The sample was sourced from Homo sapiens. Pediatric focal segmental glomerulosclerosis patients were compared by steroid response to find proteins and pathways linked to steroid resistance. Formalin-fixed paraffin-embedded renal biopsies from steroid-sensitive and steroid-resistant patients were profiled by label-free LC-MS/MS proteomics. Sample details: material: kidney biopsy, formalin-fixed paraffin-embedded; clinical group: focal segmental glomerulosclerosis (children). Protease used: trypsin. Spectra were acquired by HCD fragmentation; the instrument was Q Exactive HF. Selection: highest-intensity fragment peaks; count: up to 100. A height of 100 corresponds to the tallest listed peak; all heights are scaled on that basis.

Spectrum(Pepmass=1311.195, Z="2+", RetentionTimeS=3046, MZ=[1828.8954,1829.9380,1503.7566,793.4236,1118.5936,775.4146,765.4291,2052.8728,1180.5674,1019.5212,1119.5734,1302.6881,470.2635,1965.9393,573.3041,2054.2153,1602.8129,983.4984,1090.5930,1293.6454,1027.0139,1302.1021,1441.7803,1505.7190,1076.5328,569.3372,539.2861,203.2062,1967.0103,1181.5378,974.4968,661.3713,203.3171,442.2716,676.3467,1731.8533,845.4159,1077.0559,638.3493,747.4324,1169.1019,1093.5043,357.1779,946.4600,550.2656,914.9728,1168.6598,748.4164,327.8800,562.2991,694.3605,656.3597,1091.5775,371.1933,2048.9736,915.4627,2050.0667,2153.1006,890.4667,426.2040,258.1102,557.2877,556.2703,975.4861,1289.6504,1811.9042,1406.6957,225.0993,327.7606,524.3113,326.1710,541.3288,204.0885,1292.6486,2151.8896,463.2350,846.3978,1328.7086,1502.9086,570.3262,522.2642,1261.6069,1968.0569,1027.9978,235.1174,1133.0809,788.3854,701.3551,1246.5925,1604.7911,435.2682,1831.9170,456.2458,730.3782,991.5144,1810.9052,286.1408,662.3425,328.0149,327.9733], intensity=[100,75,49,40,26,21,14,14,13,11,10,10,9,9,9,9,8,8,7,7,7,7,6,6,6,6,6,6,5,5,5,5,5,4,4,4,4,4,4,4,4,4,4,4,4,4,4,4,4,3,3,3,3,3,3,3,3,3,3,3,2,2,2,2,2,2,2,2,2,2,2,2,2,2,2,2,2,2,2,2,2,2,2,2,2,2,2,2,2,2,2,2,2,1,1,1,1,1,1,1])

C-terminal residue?
Arginine [R].

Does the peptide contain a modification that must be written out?
Negative.

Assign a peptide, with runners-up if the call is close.
1. VGEALVSHPEVPLISFTGSQPTAER - 99%

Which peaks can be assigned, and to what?
258.1102 = internal GEA, 286.1408 = b3+, 326.1710 = internal PEV, 357.1779 = b4+, 371.1933 = internal GEAL, 470.2635 = b5+, 556.2703 = y5-NH3+, 569.3372 = b6+, 573.3041 = y5+, 638.3493 = b7-H2O+, 656.3597 = b7+, 701.3551 = y6+, 765.4291 = a8+, 775.4146 = b8-H2O+, 788.3854 = y7+, 793.4236 = b8+, 845.4159 = y8+, 890.4667 = b9+, 914.9728 = y17++, 946.4600 = y9+, 974.4968 = y18-H2O++, 983.4984 = y18++, 1019.5212 = b10+, 1027.0139 = y19++, 1090.5930 = a11+, 1118.5936 = b11+, 1133.0809 = y21++, 1180.5674 = y11+, 1293.6454 = y12+, 1302.6881 = prec-NH3++, 1328.7086 = b13+, 1441.7803 = b14+, 1503.7566 = y14+, 1810.9052 = y17-H2O+, 1811.9042 = y17-NH3+

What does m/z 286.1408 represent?
m/z 286.1408 is b3+: the first 3 residues (VGE), charge 1+.

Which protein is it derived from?
2-aminomuconic semialdehyde dehydrogenase (ALDH8A1, Q9H2A2), residues 214 to 238.

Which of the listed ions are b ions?
b3, b4, b5, b6, b7, b8, b9, b10, b11, b13 and b14.